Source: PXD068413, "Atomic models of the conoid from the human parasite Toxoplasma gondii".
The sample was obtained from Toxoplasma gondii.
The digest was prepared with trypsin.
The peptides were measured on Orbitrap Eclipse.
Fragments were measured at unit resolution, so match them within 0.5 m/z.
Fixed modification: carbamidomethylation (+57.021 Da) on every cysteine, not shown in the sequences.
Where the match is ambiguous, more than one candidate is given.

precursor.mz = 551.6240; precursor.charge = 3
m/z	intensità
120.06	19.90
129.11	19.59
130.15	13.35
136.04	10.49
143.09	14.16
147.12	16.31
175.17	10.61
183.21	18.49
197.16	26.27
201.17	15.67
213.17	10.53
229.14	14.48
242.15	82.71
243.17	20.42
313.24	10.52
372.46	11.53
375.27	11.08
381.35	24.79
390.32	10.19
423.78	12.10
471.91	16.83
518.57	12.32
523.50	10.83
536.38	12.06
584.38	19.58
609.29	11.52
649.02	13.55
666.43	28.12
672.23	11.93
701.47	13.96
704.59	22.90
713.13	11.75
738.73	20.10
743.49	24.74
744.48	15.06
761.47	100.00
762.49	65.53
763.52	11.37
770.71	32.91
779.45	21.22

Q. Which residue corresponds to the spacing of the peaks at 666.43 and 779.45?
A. The match is leucine or isoleucine (L/I): gap 113.02, residue mass 113.08.

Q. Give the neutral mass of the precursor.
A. By the relation M = (m/z − 1.00728) × 3, M is 1651.850 Da.

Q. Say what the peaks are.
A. 147.12 = y1, 609.29 = y5, 666.43 = y6, 779.45 = y7, 390.32 = y7^2, 584.38 = y10^2, 649.02 = y11^2, 713.13 = y12^2, 770.71 = y13^2, 229.14 = b2, 761.47 = b6, 129.11 = y1-H2O, 242.15 = y2-H2O, 201.17 = a2, 381.35 = b6^2 or y7-H2O^2, 136.04 = imm. Y

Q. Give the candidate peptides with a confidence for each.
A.
  LDQEM(+15.99)KLLGEYGLK (confidence 99%)

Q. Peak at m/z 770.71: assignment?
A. The ion y13^2 gives the peak at m/z 770.71; it corresponds to the last 13 residues (DQEMKLLGEYGLK), charge 2+.

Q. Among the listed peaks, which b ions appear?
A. b2 and b6.